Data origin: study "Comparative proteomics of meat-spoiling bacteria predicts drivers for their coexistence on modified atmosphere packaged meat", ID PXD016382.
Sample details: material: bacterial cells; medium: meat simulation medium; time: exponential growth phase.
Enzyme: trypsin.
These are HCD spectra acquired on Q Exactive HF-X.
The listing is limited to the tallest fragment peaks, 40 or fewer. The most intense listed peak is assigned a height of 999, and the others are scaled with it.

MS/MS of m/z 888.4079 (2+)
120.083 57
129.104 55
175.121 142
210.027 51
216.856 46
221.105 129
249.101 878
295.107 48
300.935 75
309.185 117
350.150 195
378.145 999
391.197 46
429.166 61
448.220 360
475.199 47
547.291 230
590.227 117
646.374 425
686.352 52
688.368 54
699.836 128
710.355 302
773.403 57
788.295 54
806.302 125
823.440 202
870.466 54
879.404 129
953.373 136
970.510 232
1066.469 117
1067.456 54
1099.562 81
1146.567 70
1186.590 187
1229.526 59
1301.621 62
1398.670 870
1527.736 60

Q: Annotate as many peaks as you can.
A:
y1	175.121
y3	391.197
y4	448.220
y5	547.291
y6	710.355
y7	823.440
y8	970.510
y9	1099.562
y10	1186.590
y11	1301.621
y12	1398.670
y12++	699.836
b2	249.101
b3	378.145
b4	475.199
b5	590.227
b7	806.302
b8	953.373
b9	1066.469
b10	1229.526
b7-H2O	788.295
a2	221.105
a3	350.150
parent-H2O++	879.404
internal EPDS	429.166
F immonium	120.083

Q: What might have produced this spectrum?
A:
#1 [Gln->pyro-Glu]-QHEPDSEFLYVGSER, 99%

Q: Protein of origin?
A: UDP-N-acetylglucosamine--N-acetylmuramyl-(pentapeptide) pyrophosphoryl-undecaprenol N-acetylglucosamine transferase (murG, A0AB35FYG8, Leuconostoc gelidum), residues 26 to 40 (shared; other genes: 1).